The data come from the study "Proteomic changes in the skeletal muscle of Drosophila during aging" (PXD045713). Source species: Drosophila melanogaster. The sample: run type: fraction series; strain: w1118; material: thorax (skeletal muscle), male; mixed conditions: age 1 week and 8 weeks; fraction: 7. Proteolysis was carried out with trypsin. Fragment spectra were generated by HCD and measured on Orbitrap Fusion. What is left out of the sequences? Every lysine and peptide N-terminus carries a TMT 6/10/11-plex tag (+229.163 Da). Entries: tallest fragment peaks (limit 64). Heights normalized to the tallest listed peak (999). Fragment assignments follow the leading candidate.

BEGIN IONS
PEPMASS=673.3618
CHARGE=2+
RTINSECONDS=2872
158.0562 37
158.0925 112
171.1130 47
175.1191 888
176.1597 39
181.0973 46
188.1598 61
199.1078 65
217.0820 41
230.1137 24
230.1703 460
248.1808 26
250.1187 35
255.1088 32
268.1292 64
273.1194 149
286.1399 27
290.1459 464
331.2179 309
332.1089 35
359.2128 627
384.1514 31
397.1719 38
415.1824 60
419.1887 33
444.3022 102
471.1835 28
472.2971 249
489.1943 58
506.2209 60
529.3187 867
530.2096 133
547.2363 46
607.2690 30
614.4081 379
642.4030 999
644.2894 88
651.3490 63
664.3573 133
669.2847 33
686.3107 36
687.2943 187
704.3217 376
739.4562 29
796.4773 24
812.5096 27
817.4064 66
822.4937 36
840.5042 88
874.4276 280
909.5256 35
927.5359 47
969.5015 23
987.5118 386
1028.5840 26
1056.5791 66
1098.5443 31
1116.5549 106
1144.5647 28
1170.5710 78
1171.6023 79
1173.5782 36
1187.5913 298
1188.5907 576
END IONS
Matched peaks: {"642.4030": "b_4", "175.1191": "y_1", "529.3187": "b_3", "359.2128": "b_1", "290.1459": "y_2", "230.1703": "intact tag", "987.5118": "y_9", "614.4081": "a_4", "704.3217": "y_6", "331.2179": "a_1", "874.4276": "y_8", "472.2971": "b_2", "687.2943": "y_6-NH3", "273.1194": "y_2-NH3", "530.2096": "PTSED internal", "664.3573": "p-H2O++", "158.0925": "y_1-NH3", "444.3022": "a_2", "840.5042": "b_6", "1171.6023": "b_9", "817.4064": "y_7", "1056.5791": "b_8", "199.1078": "PT internal", "268.1292": "PTS-H2O internal", "415.1824": "PTSE internal", "506.2209": "y_4", "489.1943": "y_4-NH3", "927.5359": "b_7", "171.1130": "LG internal", "181.0973": "PT-H2O internal", "217.0820": "SE internal", "822.4937": "b_6-H2O", "686.3107": "y_6-H2O", "332.1089": "SED internal", "909.5256": "b_7-H2O", "419.1887": "y_3", "607.2690": "y_5", "739.4562": "b_5", "812.5096": "a_6", "286.1399": "PTS internal", "1028.5840": "a_8", "969.5015": "y_9-H2O"}
Proposed peptide: ELGLPTSEDR [99%]
PTMs: only the fixed ones
Molecular formula: C54[13C]4H97N14[15N]O21
Explained intensity: 82%
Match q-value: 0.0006
Source protein: Nuclear migration protein nudC (nudC, Q9VVA6)
Protein positions: 299-308
Taxon: Drosophila melanogaster
Measured neutral mass: 1344.709 Da